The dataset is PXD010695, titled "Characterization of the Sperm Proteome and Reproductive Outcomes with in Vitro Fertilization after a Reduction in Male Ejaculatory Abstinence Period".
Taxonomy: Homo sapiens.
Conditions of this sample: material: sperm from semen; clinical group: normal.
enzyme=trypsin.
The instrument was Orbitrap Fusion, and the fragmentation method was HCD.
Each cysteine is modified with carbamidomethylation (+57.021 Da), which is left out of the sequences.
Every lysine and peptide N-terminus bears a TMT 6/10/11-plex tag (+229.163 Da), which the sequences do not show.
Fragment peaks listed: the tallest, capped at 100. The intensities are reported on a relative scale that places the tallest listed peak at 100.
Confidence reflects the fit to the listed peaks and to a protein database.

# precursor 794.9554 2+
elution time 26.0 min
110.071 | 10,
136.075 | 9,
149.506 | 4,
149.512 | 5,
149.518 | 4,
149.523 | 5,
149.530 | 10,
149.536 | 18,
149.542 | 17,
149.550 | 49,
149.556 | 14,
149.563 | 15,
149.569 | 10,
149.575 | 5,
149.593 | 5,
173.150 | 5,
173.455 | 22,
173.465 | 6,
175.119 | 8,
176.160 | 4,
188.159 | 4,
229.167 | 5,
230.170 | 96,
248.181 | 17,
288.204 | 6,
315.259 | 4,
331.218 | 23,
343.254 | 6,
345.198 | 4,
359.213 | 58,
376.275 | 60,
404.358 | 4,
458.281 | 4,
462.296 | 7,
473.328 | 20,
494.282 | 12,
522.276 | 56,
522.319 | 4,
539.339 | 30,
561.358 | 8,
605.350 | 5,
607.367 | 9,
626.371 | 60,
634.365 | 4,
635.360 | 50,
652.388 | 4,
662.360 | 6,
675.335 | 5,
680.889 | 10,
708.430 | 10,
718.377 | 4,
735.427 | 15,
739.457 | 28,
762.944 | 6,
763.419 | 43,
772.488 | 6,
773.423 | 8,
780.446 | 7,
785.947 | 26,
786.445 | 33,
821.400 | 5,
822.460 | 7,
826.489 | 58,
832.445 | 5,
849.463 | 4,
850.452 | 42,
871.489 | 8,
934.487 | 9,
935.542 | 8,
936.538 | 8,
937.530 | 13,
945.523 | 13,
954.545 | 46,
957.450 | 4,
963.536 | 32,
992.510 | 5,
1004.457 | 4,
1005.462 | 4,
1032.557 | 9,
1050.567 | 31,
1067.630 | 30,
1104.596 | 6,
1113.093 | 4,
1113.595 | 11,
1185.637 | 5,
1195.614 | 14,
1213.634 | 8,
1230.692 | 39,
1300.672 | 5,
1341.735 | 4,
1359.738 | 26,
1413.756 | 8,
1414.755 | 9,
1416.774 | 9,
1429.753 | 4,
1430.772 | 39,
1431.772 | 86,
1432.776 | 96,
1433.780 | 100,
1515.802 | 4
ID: EYLQSLSYK
ID confidence: confident
Elemental formula: C68[13C]8H119N13[15N]2O21 | Monoisotopic mass: 1587.8914 Da | Error: +3.0 ppm | Intensity explained: 53% | Cleavages seen: 8 of 8 | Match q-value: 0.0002 | Protein match: Testis-expressed protein 26 (TEX26, Q8N6G2) | Residues: 261-269 | Protein's organism: Homo sapiens | Measured neutral mass: 1587.896 Da | Order taken from the database: none
Explained peaks: 376.275 y1, 539.339 y2, 626.371 y3, 739.457 y4, 826.489 y5, 954.545 y6, 1067.630 y7, 1230.692 y8, 359.213 b1, 522.276 b2, 635.360 b3, 763.419 b4, 850.452 b5, 963.536 b6, 1050.567 b7, 1213.634 b8, 936.538 y6-H2O, 832.445 b5-H2O, 945.523 b6-H2O, 1032.557 b7-H2O, 1195.614 b8-H2O, 331.218 a1, 494.282 a2, 607.367 a3, 735.427 a4, 822.460 a5, 935.542 a6, 1185.637 a8, 785.947 prec-H2O²⁺, 786.445 prec-NH3²⁺, 136.075 imm(Y), 230.170 cleaved tag